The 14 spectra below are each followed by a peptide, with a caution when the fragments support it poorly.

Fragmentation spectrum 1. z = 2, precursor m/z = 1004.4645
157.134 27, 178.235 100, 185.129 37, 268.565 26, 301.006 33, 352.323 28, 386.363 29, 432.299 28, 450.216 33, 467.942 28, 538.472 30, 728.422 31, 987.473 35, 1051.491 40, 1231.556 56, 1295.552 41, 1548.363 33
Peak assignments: y11-CH4SO (1231.556), y11 (1295.552), y9 (1051.491), b2 (185.129), y3 (450.216), a2 (157.134)
Putative IDs:
1. AIVGANWDESGDTQIQM(ox)R isolated at M+1 | about even, 60%

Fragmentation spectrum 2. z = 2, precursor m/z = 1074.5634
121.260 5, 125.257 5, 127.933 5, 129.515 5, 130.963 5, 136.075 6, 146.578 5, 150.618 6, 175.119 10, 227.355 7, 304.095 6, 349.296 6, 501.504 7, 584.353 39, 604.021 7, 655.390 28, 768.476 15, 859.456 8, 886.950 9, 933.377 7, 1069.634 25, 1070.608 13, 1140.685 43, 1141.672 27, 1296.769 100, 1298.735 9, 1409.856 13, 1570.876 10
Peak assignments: y13 (1296.769), y11 (1140.685), y5 (584.353), y6 (655.390), y10 (1069.634), y7 (768.476), y14 (1409.856), y1 (175.119), imm(Y) (136.075)
Putative IDs:
1. EVYDAC(cam)IGVASTLLAPAQLR isolated at M+1 | highly likely, 90%
Modified residues: carbamidomethylation on C6
Formula: C94H155N25O30S
Calculated monoisotopic mass: 2146.1092 Da
Stretches of unproven order: E1-C6, G8-V9, S11-L13, P16-L19

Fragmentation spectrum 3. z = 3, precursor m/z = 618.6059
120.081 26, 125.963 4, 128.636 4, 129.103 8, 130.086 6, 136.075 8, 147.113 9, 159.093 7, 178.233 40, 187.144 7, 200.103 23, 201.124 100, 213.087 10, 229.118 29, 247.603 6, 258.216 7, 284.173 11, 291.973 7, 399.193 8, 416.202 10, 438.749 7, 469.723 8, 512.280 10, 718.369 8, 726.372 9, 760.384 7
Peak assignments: a2 (201.124), b2 (229.118), imm(F) (120.081), y3 2+ (200.103), y2 (284.173), y4 (512.280), y6 (726.372), y1 (147.113), y3 (399.193), y1-H2O (129.103), imm(Y) (136.075), y1-NH3 (130.086)
Putative IDs:
1. DIAQYC(cam)DDFDVLN(deam)HK | more likely than not, 80%

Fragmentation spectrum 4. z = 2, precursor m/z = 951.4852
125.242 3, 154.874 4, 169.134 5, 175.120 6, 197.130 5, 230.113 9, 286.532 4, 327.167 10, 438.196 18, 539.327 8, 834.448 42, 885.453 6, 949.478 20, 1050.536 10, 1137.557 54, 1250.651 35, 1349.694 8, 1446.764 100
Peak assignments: y13 (1446.764), y10 (1137.557), y7 (834.448), y11 (1250.651), y8 (949.478), b4-H2O (438.196), internal PTQ (327.167), y9 (1050.536), internal TQ (230.113), y12 (1349.694), y1 (175.120), internal PV-CO (169.134), internal PV (197.130)
Putative IDs:
1. EPTQPVISTN(deam)STILNMR | almost certain, 98%
Modified residues: deamidation on N10
Formula: C80H136N22O29S
Calculated monoisotopic mass: 1900.9564 Da
Stretches of unproven order: E1-Q4, S11-M16

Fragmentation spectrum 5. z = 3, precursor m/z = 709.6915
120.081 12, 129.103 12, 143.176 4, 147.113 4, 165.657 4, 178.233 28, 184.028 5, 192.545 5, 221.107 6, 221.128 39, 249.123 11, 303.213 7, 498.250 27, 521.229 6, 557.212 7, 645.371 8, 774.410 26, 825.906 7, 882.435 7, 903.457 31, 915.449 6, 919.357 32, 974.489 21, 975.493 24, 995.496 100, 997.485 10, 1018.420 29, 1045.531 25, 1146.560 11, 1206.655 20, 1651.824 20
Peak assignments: a2 (221.128), y7 (903.457), y6 (774.410), y9 (1045.531), y8 iso1 (975.493), y8 (974.489), imm(F) (120.081), y1-H2O (129.103), y10 (1146.560), b2 (249.123), y5 (645.371), y2 (303.213), y14 2+ (825.906), y15 2+ (882.435), y1 (147.113)
Putative IDs:
1. TFNIKNDFTAAEEDQVRK isolated at M+1 | almost certain, 99%
Modified residues: none
Formula: C92H144N26O32
Calculated monoisotopic mass: 2125.0440 Da
Stretches of unproven order: T1-F2, K5-F8, D14-V16

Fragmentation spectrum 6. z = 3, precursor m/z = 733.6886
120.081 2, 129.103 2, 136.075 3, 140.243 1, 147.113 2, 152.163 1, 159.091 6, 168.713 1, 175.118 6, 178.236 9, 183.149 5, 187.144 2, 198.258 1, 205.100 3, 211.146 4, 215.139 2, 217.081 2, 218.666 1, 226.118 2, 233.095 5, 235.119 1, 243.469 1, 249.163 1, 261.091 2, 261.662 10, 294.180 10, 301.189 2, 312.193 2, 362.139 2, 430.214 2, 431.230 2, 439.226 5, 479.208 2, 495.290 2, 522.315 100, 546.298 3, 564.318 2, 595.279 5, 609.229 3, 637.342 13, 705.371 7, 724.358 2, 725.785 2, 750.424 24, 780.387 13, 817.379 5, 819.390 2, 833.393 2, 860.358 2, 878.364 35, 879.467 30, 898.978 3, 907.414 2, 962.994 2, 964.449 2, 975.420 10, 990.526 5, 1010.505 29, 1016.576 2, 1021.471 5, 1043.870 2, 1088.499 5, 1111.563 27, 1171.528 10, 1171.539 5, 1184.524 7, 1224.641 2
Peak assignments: y4 (522.315), b8 (878.364), y7 (879.467), y8 (1010.505), y9 (1111.563), y6 (750.424), y5 (637.342), b8-H3PO4 (780.387), internal PLT-H2O (294.180), y4 2+ (261.662), b9 (975.420), y1 (175.118), b11 2+ (595.279), b11-H2O (1171.539), internal TM (233.095), b9-H3PO4 2+ (439.226), b10-H3PO4 (990.526), internal PL-CO (183.149), b10 (1088.499), internal PL (211.146), internal TM-CO (205.100), b5 (609.229), y10 (1224.641), internal ME (261.091), internal PKPTA (495.290), b8-H2O (860.358), b2 (217.081), y7-H2O 2+ (431.230), internal PLT (312.193), internal TME (362.139), internal LT (215.139), b9-H2O 2+ (479.208), internal LT-CO (187.144), internal PH (235.119)
Putative IDs:
1. SES(ph)PKPTAPLTMEIDPHLR | highly likely, 90%
Modified residues: phosphorylation on S3
Formula: C92H152N25O33PS
Calculated monoisotopic mass: 2198.0443 Da
Stretches of unproven order: S1-E2, S3-K5, P6-A8, P16-L18

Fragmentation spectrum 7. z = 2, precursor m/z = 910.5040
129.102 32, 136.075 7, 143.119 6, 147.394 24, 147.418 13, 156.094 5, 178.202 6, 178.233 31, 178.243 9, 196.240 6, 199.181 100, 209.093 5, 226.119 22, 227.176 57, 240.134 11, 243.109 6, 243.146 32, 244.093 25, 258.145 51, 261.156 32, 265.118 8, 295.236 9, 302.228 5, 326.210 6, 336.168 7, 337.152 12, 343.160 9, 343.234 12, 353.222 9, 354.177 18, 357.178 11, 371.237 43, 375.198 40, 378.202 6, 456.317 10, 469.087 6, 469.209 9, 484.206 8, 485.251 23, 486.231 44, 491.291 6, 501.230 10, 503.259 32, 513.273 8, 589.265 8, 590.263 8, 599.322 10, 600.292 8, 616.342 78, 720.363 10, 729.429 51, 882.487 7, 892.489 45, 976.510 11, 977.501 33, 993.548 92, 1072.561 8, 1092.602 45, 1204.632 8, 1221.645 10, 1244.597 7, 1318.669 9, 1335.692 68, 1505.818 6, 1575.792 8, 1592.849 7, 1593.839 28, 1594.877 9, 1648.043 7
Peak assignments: a2 (199.181), y8 (993.548), y5 (616.342), y11 (1335.692), b2 (227.176), internal LSG (258.145), y6 (729.429), y7 (892.489), y9 (1092.602), y4-NH3 (486.231), y3 (375.198), y2 (261.156), y2-H2O (243.146), y4 (503.259), y14 iso1 (1593.839), internal NE (244.093), y4-H2O (485.251), y8-NH3 (976.510), internal INE (357.178), internal LSG-H2O (240.134), y5-NH3 (599.322), y10 (1221.645), y11-NH3 (1318.669), internal NEV (343.160), b4-H2O (353.222), y10-NH3 (1204.632), y14-NH3 (1575.792), internal TY (265.118), b10-H2O (1072.561), y14 (1592.849), imm(Y) (136.075), y13 (1505.818), internal TYL (378.202), internal QN (243.109)
Putative IDs:
1. LLSGINEVTYLLQNKN isolated at M+1 | almost certain, 99%
Modified residues: none
Formula: C81H135N21O26
Calculated monoisotopic mass: 1817.9887 Da
Stretches of unproven order: G4-I5, K15-N16

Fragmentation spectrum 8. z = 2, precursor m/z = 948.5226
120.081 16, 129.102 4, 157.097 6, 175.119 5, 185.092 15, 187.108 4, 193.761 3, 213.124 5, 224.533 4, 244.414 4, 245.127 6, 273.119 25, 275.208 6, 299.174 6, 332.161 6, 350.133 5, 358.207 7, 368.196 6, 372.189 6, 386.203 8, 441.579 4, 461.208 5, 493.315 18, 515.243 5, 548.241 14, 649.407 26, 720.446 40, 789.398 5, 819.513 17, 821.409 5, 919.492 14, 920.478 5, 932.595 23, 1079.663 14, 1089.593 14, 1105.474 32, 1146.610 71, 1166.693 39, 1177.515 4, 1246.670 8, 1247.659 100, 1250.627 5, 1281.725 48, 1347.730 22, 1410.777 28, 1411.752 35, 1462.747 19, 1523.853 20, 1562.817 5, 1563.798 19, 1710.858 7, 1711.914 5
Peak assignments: y12 (1281.725), y7 (720.446), y11 (1166.693), y13 (1410.777), y6 (649.407), internal SGGA (273.119), y9 (932.595), y14 (1523.853), y4 (493.315), y8 (819.513), imm(F) (120.081), y10 (1079.663), internal GGAL (299.174), b5 (372.189), y2 (275.208), y1-H2O (129.102), b2 (187.108)
Putative IDs:
1. VSGGALEDSFLVAGVAFKK isolated at M+1 | almost certain, 99%
Modified residues: none
Formula: C87H139N21O26
Calculated monoisotopic mass: 1894.0200 Da
Stretches of unproven order: V1-S2, G3-A5, G14-V15, A16-F17

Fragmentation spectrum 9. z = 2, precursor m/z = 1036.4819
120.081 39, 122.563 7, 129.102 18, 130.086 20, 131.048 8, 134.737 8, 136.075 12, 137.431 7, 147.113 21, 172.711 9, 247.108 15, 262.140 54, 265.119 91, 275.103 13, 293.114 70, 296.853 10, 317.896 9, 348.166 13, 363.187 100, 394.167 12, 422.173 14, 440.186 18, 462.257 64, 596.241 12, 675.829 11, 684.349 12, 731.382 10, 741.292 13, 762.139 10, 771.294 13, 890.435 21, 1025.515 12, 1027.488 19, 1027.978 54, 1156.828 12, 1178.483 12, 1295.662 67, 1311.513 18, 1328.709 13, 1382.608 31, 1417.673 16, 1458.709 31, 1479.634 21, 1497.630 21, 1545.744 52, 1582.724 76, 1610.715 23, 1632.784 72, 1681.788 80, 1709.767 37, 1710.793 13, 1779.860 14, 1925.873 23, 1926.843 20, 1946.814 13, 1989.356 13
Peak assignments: no assignments
Putative IDs: none found

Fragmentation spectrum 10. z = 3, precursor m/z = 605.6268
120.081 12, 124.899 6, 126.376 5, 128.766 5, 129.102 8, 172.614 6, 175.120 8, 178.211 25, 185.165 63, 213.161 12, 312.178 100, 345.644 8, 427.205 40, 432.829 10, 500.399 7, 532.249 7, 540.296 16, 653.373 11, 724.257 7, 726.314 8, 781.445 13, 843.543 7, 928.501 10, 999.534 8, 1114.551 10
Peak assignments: y2 (312.178), a2 (185.165), y3 (427.205), y4 (540.296), imm(F) (120.081), b2 (213.161), y5 (653.373), y9 (1114.551), y7 (928.501), y1 (175.120), y8 (999.534)
Putative IDs:
1. LVDGDNSDAFQLIN(deam)HR | almost certain, 99%
Modified residues: deamidation on N14
Formula: C77H119N23O28
Calculated monoisotopic mass: 1813.8595 Da
Stretches of unproven order: L1-V2, D3-S7, F10-Q11

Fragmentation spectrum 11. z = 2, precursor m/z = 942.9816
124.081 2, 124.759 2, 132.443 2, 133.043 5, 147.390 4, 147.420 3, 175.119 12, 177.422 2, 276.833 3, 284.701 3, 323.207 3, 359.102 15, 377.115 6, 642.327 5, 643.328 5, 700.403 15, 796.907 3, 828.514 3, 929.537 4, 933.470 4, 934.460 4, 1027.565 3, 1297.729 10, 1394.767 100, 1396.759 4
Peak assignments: y13 (1394.767), b3-H2O (359.102), y6 (700.403), y1 (175.119), y12 (1297.729), b3 (377.115), imm(C(cam)) (133.043), y8 (929.537), p-H2O 2+ (933.470)
Putative IDs:
1. ESC(cam)LPGPVDTKPIISDR isolated at M+1 | highly likely, 90%
Modified residues: carbamidomethylation on C3
Formula: C80H134N22O28S
Calculated monoisotopic mass: 1882.9459 Da
Stretches of unproven order: E1-C3, G6-D9, T10-K11, P12-D16

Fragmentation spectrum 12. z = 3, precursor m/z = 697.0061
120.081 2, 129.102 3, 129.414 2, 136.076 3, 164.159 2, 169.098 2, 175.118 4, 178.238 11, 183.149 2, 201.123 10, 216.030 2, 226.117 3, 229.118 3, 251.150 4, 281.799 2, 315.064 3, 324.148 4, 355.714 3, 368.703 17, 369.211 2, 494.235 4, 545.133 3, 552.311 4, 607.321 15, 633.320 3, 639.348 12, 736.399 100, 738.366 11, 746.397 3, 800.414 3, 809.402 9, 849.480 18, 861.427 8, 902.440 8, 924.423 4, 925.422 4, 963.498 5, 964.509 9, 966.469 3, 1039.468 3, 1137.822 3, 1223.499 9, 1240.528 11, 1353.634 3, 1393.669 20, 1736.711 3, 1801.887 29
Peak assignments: y6 (736.399), y7 (849.480), y6 2+ (368.703), b5 (607.321), y5 (639.348), b6 (738.366), b11 (1240.528), internal DL-CO (201.123), y8 (964.509), b11-NH3 (1223.499), b7 (809.402), y4 (552.311), b4 (494.235), y1 (175.118), b2 (251.150), b8 (924.423), imm(Y) (136.076), internal DL (229.118)
Putative IDs:
1. LHENLMAN(deam)NSDLPSYITR | more likely than not, 65%
2. LHENLMAN(deam)NSDLPSYLTR | less likely, 30%
Mass alone cannot separate the I and L versions.

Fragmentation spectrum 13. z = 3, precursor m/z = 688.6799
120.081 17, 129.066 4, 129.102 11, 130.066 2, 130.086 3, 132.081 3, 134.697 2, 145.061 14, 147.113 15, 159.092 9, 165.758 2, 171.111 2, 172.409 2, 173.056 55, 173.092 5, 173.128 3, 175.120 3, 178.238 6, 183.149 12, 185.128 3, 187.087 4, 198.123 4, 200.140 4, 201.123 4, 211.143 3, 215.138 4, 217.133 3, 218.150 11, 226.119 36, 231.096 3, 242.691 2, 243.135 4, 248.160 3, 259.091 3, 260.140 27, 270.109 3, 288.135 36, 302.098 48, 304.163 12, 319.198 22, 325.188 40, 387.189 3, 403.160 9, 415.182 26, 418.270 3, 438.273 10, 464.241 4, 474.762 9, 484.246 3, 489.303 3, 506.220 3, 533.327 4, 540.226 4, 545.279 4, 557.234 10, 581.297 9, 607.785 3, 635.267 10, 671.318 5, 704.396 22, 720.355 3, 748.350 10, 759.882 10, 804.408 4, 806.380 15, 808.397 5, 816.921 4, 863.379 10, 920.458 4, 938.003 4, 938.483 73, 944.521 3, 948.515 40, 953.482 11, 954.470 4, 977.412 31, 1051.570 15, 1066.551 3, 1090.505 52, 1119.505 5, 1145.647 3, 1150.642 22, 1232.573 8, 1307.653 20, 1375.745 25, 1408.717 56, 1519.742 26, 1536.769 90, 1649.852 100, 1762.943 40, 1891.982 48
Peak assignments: y15 (1649.852), y14 (1536.769), y13 (1408.717), b1 (173.056), b2 (302.098), y17 (1891.982), y16 (1762.943), b3 (415.182), y14-NH3 (1519.742), y3 (319.198), y12 (1307.653), imm(F) (120.081), y1 (147.113), a1 (145.061), y2 (218.150), y1-H2O (129.102), y14-H2O 2+ (759.882), internal TA (173.092), y10 2+ (545.279), y8 (804.408), internal EL (243.135), y2-H2O (200.140), y2-NH3 (201.123), internal EL-CO (215.138), y15-NH3 2+ (816.921), y1-NH3 (130.086), y4 (418.270), a3 (387.189), y5 (489.303), internal AV (171.111)
Putative IDs:
1. (carb)-EELLQTFAREDEAAVTAK | highly likely, 90%
Modified residues: carbamylation on the N-terminus
Formula: C88H142N24O33
Calculated monoisotopic mass: 2063.0171 Da
Stretches of unproven order: F7-A8, R9-E10, D11-A13

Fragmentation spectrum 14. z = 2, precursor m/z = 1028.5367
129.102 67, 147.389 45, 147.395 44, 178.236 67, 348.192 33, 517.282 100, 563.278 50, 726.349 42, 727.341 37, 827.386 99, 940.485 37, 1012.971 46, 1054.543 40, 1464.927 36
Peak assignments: y9 (827.386), y1-H2O (129.102), y7 (563.278), y8 (726.349), y10 (940.485), y4 (348.192)
Putative IDs:
1. KLPDGQNFTLLTYGASGSGK isolated at M+2 | highly likely, 90%
Modified residues: none
Formula: C91H144N24O30
Calculated monoisotopic mass: 2053.0480 Da
Stretches of unproven order: K1-L10, G14-S16, G17-K20

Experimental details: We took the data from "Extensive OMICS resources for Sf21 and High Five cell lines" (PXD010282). Species in the dataset: Spodoptera frugiperda and Trichoplusia ni. Protease used: trypsin. Processing: isotope clusters collapsed and converted to charge 1; other peaks left as measured.